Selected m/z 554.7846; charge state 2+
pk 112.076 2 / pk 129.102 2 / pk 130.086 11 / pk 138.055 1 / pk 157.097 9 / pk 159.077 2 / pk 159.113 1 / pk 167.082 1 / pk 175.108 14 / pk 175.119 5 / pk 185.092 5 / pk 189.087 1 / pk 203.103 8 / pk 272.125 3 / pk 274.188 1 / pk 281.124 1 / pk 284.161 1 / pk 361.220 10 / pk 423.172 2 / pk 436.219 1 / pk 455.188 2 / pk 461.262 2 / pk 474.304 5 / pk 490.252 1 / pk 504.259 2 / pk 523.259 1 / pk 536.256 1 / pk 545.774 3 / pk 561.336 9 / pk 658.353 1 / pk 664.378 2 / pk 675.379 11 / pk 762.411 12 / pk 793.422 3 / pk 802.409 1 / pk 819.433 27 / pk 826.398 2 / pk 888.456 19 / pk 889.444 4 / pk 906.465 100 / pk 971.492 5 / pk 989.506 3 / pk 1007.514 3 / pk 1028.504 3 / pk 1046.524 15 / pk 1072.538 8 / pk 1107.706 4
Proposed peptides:
1) TTSGSNSISVR (prob. 99%)
PTMs: none; Theoretical neutral mass: 1107.5520 Da; Error: +2.4 ppm; Share of listed intensity explained: 75%; Bond coverage: 10 of 10; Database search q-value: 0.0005; Protein match: Ankyrin repeat and LEM domain-containing protein 2 (ANKLE2, Q86XL3); Location: 628-638
Peak labels: 906.465 -> y(9), 819.433 -> y(8), 888.456 -> y(9)-H2O, 175.108 -> a(2), 762.411 -> y(7), 675.379 -> y(6), 361.220 -> y(3), 561.336 -> y(5), 203.103 -> b(2), 474.304 -> y(4), 175.119 -> y(1), 185.092 -> b(2)-H2O, 889.444 -> y(9)-NH3, 272.125 -> b(3)-H2O, 989.506 -> y(10)-H2O, 1007.514 -> y(10), 545.774 -> p-H2O++, 504.259 -> y(10)++, 802.409 -> y(8)-NH3, 189.087 -> int. TS, 658.353 -> y(6)-NH3, 274.188 -> y(2)

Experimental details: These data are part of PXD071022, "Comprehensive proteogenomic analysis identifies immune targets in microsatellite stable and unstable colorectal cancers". Organism of origin: Homo sapiens. Note that the peptides were measured with no protease digestion. MS used: Orbitrap Ascend.